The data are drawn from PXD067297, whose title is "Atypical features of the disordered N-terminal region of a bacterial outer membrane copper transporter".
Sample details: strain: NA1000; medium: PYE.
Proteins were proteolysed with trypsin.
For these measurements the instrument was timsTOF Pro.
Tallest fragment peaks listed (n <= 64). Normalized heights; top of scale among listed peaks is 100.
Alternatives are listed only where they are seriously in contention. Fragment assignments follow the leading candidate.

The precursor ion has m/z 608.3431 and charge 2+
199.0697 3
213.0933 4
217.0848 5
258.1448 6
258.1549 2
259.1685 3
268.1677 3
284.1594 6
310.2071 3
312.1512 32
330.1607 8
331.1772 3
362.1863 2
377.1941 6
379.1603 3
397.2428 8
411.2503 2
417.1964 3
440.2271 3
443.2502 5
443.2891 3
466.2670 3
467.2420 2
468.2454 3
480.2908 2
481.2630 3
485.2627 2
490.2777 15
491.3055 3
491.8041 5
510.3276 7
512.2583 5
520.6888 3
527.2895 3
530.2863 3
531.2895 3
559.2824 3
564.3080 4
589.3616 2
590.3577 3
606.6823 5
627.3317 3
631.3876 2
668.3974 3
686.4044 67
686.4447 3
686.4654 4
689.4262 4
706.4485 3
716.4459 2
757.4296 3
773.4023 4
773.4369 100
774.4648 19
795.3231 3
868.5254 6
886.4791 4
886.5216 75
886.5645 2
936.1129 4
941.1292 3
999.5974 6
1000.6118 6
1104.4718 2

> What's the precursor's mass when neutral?
First m/z − 1.00728, then × 2: 1214.672 Da.

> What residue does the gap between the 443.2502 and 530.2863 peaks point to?
A gap of 87.0361 fits serine (S), residue mass 87.0320.

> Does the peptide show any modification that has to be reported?
No, there is none to report.

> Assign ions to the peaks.
199.0697,b2-H2O
217.0848,b2
258.1448,y2-H2O
284.1594,SPV internal
312.1512,b3-H2O
330.1607,b3
397.2428,LSPV internal
443.2502,b4
490.2777,y4
491.3055,y9-H2O²⁺
491.8041,y9-NH3²⁺
530.2863,b5
589.3616,y5
627.3317,b6
668.3974,y6-H2O
686.4044,y6
773.4369,y7
868.5254,y8-H2O
886.5216,y8
999.5974,y9

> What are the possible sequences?
DTILSPVITEK
How sure: confident

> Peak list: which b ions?
b2, b3, b4, b5 and b6.

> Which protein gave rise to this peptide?
Large ribosomal subunit protein uL23 (rplW, B8H4D6), residues 9 to 19.

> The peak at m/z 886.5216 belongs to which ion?
m/z 886.5216 represents y8, namely the last 8 residues (LSPVITEK), charge 1+.

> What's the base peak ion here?
Peak m/z 773.4369 -> y7: the last 7 residues (SPVITEK), charge 1+.